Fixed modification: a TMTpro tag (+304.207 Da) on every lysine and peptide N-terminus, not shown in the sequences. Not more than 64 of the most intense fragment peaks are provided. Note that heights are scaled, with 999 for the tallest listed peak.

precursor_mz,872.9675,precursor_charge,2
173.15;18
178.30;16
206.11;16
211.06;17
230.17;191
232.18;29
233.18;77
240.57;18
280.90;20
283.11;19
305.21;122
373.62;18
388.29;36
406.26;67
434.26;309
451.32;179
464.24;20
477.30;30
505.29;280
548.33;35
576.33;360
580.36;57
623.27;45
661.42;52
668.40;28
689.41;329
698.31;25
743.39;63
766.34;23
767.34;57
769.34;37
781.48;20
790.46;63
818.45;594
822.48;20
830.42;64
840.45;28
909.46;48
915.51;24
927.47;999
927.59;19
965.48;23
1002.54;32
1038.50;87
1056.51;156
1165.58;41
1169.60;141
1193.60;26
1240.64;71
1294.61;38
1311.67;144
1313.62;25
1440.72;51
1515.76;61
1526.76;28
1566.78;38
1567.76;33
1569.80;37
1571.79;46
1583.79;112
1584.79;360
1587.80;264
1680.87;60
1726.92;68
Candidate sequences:
1. EAALEPSM[Dioxidation]EK (prob. 0.90)
Mods: dioxidation on M8
Formula: C62[13C]14H127N13[15N]4O26S
Calculated monoisotopic mass: 1743.9210 Da
Precursor error: -0.3 ppm
Matched intensity: 69%
Bonds covered: 9 of 9
Source protein: Growth hormone-inducible transmembrane protein (Ghitm, Q91VC9)
Position in protein: 65-74
Observed mass: 1743.920 Da
Assignments: y5 at 927.47 | b5 at 818.45 | b3 at 576.33 | b4 at 689.41 | b1 at 434.26 | b2 at 505.29 | y1 at 451.32 | y6 at 1056.51 | y9 at 1311.67 | y7 at 1169.60 | intact tag at 305.21 | y6-H2O at 1038.50 | y8 at 1240.64 | a1 at 406.26 | y4 at 830.42 | a5 at 790.46 | y3 at 743.39 | y2 at 580.36 | a4 at 661.42 | y5-H2O at 909.46 | b8 at 1165.58 | b9 at 1294.61 | a3 at 548.33 | b7 at 1002.54 | a2 at 477.30 | b6 at 915.51 | y5++ at 464.24

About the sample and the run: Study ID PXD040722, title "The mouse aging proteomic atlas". Sample species: Mus musculus. Conditions of this sample: strain: C57BL/6J; genotype: wild type; mixed in run: ages 6, 15, 24 and 30 months. Peptides were produced with trypsin as the protease. Instrument used: Orbitrap Fusion Lumos.